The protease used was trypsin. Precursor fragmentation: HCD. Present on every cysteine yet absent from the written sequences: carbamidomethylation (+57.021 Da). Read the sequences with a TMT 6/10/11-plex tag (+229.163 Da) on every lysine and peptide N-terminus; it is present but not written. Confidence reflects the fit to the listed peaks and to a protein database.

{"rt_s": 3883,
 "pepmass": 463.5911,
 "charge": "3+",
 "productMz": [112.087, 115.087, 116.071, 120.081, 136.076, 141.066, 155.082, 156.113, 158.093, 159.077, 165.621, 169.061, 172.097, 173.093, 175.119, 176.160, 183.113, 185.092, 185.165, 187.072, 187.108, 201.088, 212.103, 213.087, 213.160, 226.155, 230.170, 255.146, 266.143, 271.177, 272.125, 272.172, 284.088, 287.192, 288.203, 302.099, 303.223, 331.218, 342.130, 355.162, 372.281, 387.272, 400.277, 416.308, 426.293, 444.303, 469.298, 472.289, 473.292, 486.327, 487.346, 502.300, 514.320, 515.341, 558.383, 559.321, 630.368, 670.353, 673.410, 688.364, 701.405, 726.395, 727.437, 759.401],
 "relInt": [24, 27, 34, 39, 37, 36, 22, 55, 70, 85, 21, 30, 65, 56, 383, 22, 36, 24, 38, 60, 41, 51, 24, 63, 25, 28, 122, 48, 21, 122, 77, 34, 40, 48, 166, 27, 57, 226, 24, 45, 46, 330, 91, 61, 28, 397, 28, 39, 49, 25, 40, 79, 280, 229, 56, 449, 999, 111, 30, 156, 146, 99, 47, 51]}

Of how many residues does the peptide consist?
It has 11 residues.

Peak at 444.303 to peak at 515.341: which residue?
gap=71.038; residue=alanine (A); residue mass=71.037

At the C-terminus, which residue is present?
R, that is, arginine.

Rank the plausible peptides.
#1 TLADAEGDVLR (prob. 99%)

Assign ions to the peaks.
[(175.119, "y1"), (288.203, "y2"), (387.272, "y3"), (502.300, "y4"), (559.321, "y5"), (688.364, "y6"), (759.401, "y7"), (331.218, "b1"), (444.303, "b2"), (515.341, "b3"), (630.368, "b4"), (701.405, "b5"), (158.093, "y1-NH3"), (271.177, "y2-NH3"), (670.353, "y6-H2O"), (426.293, "b2-H2O"), (303.223, "a1"), (416.308, "a2"), (487.346, "a3"), (673.410, "a5"), (159.077, "AD-CO internal"), (173.093, "AE-CO internal"), (185.165, "VL-CO internal"), (187.072, "AD internal"), (201.088, "AE internal"), (213.160, "VL internal"), (272.125, "GDV internal"), (284.088, "EGD-H2O internal"), (302.099, "EGD internal"), (112.087, "R-NH3 immonium"), (230.170, "tag ion")]

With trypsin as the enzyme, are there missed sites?
Zero missed sites.

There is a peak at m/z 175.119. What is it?
Peak at m/z 175.119, assigned y1: the last residue (R), charge 1+.